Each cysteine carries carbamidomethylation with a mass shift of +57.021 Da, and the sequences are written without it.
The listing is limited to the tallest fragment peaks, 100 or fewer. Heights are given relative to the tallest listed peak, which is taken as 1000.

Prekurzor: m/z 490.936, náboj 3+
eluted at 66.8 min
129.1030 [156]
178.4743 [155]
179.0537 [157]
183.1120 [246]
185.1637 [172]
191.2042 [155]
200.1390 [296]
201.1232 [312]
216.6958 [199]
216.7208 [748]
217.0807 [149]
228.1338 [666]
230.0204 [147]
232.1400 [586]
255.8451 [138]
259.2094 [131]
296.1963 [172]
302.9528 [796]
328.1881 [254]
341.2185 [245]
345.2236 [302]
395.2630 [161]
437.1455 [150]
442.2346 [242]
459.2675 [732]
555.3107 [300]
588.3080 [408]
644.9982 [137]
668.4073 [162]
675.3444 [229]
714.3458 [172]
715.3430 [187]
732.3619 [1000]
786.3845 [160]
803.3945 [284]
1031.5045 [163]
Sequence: LNLVDLAGSENIGR [0.99]
PTMs: none | Bonds covered: 11 of 13 | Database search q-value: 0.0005 | Species: Homo sapiens | Residues the ladder does not order: L1-N2, G13-R14
Fragment assignments: 200.1390 -> a2; 217.0807 -> internal SE; 228.1338 -> b2; 232.1400 -> y2; 328.1881 -> internal LVD; 341.2185 -> b3; 345.2236 -> y3; 442.2346 -> y4-NH3; 459.2675 -> y4; 555.3107 -> b5; 588.3080 -> y5; 668.4073 -> b6; 675.3444 -> y6; 714.3458 -> y7-H2O; 715.3430 -> y7-NH3; 732.3619 -> y7; 786.3845 -> y8-NH3; 803.3945 -> y8; 1031.5045 -> y10

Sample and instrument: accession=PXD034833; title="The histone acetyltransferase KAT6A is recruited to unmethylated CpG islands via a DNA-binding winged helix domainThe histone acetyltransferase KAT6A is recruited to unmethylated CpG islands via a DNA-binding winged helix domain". Organism(s): Homo sapiens. Conditions of this sample: strain: HEK293; material: cells; extract: FLAG immunoprecipitation. The peptides come from proteins digested with trypsin. MS/MS on Q Exactive HF, fragmentation by HCD.